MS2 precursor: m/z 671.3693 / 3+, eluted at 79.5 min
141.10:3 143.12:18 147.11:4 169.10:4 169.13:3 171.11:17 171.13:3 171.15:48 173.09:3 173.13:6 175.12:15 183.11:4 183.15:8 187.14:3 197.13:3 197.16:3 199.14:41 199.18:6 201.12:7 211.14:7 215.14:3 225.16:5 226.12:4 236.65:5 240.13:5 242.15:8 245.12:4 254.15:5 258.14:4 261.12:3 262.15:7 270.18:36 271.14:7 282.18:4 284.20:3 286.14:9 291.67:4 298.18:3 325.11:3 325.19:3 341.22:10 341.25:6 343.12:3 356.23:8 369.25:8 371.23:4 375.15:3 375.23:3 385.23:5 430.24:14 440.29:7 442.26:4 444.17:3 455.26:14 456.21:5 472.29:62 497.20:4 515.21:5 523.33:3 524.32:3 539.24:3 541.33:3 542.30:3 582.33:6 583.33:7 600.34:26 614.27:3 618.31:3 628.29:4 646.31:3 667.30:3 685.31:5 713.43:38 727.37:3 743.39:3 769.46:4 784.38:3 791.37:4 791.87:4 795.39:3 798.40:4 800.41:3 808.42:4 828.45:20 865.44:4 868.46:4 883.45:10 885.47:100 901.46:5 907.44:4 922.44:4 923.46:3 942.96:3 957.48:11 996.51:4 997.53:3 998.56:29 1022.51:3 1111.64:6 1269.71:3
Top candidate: VVAVATSDGTLIGDIQPLSR [0.99]
PTMs: none | Elemental formula: C87H150N24O30 | Monoisotopic mass: 2011.0950 Da | Precursor mass error: -4.4 ppm | From protein: Putative peptidase (tldD, A0A0K2GAC9) | Location: 181-200 | Observed mass: 2011.086 Da | Stretches of unproven order: S7-D8
Fragment annotation:
y1: 175.12
y2: 262.15
y3: 375.23
y4: 472.29
y4^2: 236.65
y5: 600.34
y6: 713.43
y7: 828.45
y8: 885.47
y9: 998.56
y10: 1111.64
y12: 1269.71
b2: 199.14
b3: 270.18
b4: 369.25
b5: 440.29
b6: 541.33
b8: 743.39
b9: 800.41
b10: 901.46
y2-NH3: 245.12
y4-NH3: 455.26
y5-H2O: 582.33
y5-H2O^2: 291.67
b10-H2O: 883.45
a2: 171.15
a4: 341.25
internal VA-CO: 143.12
internal VA: 171.11
internal AT: 173.09
internal LS-CO: 173.13
internal LS-H2O: 183.11
internal PL-CO: 183.15
internal TL-CO: 187.14
internal TL-H2O: 197.13
internal LS: 201.12
internal PL: 211.14
internal TL: 215.14
internal QP: 226.12
internal IQ: 242.15
internal LIG: 284.20
internal IGD: 286.14
internal PLS: 298.18
internal VAVA: 341.22
internal ATSD: 375.15
Likely also present: GGVGLPIEGMPWK (2+, m/z 670.85): y1 147.11, b4 271.14, y3 430.24, y5 618.31, y8 957.48

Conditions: The sample was obtained from Nitrospira moscoviensis. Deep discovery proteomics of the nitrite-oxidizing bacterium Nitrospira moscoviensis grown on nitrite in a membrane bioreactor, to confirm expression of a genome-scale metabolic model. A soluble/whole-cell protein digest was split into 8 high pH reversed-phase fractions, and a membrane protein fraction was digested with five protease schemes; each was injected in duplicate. Conditions of this sample: run type: fraction series; strain: M-1; genome: NZ_CP011801.1; material: cells; medium: NOB mineral salts medium with nitrite; setting: membrane bioreactor, steady state; extract: soluble protein fraction, high pH reversed-phase fractionated; fraction: high pH fraction 6. Digestion was done with trypsin. MS instrument: Q Exactive.